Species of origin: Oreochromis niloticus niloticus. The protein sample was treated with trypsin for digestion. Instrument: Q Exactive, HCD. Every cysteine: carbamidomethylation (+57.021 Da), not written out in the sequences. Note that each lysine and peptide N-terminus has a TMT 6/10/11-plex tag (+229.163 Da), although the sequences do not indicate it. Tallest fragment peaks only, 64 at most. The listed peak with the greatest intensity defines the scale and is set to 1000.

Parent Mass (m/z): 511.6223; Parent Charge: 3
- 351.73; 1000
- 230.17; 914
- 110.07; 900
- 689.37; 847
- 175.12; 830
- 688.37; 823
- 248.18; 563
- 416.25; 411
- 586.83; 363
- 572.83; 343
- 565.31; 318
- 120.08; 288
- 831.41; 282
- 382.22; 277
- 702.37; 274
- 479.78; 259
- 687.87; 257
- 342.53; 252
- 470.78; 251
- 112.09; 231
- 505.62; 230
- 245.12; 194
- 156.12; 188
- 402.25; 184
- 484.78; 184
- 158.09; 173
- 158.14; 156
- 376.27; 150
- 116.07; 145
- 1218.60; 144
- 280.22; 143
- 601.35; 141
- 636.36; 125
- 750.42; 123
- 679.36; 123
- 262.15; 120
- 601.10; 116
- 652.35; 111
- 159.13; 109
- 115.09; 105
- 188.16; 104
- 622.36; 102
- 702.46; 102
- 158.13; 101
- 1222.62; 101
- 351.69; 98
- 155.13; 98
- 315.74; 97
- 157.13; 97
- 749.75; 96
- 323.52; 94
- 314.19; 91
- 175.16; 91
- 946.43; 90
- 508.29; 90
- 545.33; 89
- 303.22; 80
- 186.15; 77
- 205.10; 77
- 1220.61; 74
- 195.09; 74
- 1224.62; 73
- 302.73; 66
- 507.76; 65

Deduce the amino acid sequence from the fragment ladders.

In neutral form, the 3+ precursor at m/z 511.6223 has a mass of 1531.845 Da.

The y ions, taken from the C-terminus, build up from water plus a proton (19.018):
y1 175.12: +156.10 = R
y2 262.15: +87.03 = S
y4 508.29: +246.14 = possibly F + V (order not shown)
y5 565.31: +57.02 = G
y6 702.37: +137.06 = H
y7 831.41: +129.04 = E
y8 946.43: +115.02 = D
From the last y ion to the intact peptide (MH+): 586.42 = K(+229.16) with the terminal +229.16

These steps get as far as KDEHG<246.14>SR, leaving the gaps open.

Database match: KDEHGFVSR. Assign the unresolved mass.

Gap 246.14 -> FV (246.137)
Peptide mass: 1531.851 Da (calculated).

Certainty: 99%
Peak labels:
y1 175.12
y2 262.15
y4 508.29
y5 565.31
y6 702.37
y6++ 351.69
y7 831.41
y8 946.43
b2 702.46
b2++ 351.73
b3++ 416.25
b4++ 484.78
b6++ 586.83
b7++ 636.36
y1-NH3 158.09
y2-NH3 245.12
p-H2O+++ 505.62
int(HG) 195.09
int(GF) 205.10
H immonium 110.07
R-NH3 immonium 112.09
F immonium 120.08
cleaved tag 230.17